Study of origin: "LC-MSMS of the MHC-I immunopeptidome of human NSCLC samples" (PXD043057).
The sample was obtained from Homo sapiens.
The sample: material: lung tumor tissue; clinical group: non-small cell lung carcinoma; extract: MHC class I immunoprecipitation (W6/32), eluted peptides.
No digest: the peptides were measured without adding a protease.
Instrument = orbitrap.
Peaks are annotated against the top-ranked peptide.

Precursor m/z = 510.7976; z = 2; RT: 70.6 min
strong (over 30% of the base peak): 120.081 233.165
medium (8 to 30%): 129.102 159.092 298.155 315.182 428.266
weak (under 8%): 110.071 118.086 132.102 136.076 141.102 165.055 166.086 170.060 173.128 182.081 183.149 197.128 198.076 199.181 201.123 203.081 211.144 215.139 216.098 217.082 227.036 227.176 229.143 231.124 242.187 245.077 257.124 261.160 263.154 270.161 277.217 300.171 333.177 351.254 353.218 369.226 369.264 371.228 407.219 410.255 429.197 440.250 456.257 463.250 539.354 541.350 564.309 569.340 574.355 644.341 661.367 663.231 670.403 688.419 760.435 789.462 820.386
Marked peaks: 118.086 y1 +V, 333.177 y3 +TN, 574.355 y5 +KI, 760.435 y6 +W, 261.160 b2 +FL, 688.419 b5 +WKI, 789.462 b6 +T, 670.403 b5-H2O, 233.165 a2, 197.128 int IT-H2O, 215.139 int IT, 216.098 int TN, 242.187 int KI, 300.171 int LW, 315.182 int WK, 428.266 int LWK, 541.350 int LWKI, 120.081 F immonium, 159.092 W immonium
Rank 1: FLWKITNV - 98%
PTMs: none
Chemical formula: C51H77N11O11
Error: +0.2 ppm
Explained intensity: 60%
Taxon: Homo sapiens
Neutral mass: 1019.581 Da
Residues whose order the peaks leave open: F1-L2, K4-I5